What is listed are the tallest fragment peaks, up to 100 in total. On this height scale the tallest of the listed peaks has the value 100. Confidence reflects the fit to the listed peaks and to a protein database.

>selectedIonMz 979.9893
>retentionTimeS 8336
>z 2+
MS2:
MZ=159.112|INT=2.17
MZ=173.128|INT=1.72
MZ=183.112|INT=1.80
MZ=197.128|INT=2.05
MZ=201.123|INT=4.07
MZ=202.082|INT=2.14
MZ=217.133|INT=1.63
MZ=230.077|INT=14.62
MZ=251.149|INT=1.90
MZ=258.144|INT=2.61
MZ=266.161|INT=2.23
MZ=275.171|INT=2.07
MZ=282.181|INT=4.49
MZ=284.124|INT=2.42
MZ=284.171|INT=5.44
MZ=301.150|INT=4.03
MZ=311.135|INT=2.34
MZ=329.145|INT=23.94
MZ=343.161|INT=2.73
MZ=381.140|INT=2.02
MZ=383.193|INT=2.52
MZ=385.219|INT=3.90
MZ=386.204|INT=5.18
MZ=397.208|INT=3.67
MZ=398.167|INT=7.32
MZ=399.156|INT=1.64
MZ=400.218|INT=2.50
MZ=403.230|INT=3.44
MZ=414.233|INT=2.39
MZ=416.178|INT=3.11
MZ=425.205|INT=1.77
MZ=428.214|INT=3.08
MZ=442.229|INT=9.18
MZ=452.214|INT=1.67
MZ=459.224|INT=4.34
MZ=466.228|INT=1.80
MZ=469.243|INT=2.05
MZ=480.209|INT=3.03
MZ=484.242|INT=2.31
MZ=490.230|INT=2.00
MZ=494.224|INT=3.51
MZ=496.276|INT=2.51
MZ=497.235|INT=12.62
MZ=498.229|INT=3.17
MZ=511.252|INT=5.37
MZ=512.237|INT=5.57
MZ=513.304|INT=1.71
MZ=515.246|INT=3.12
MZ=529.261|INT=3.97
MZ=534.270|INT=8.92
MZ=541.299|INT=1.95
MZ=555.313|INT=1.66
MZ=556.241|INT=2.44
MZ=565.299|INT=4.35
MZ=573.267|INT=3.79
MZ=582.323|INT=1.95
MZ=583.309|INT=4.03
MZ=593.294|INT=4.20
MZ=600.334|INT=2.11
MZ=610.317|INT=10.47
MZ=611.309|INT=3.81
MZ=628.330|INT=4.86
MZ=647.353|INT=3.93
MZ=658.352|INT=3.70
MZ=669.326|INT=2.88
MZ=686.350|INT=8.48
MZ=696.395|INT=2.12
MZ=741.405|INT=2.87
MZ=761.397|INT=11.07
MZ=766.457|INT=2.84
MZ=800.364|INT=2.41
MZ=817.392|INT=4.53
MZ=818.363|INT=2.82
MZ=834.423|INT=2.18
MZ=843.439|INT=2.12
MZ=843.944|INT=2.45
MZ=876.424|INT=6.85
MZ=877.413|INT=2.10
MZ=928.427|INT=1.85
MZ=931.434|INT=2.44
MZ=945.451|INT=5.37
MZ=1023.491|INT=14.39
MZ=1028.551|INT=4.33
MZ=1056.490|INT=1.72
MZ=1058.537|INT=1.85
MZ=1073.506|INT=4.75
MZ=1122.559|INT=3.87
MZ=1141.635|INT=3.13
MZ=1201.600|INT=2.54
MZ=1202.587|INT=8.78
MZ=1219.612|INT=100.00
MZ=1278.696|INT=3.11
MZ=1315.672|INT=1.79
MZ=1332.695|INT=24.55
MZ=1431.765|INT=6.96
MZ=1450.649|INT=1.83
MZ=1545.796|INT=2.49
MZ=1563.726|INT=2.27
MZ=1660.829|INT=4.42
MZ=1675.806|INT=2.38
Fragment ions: y2-H2O (266.161); y2 (284.171); y7 (766.457); y14++ (843.439); y14++ iso1 (843.944); b8 (931.434); y9 (1028.551); y10 (1141.635); y11 (1278.696); b15 (1675.806)
What it could be:
1) GSEPFYHLFDGQALLHK, 0.80

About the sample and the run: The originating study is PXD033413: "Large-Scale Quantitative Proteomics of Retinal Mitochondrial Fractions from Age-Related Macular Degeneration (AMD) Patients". The sample derives from Homo sapiens. Sample conditions: material: retinal pigment epithelium, organelle-enriched fraction; clinical group: early AMD (Minnesota Grading System stage 2). Proteins were subjected to digestion with trypsin. Instrument for these spectra: Orbitrap Fusion Lumos.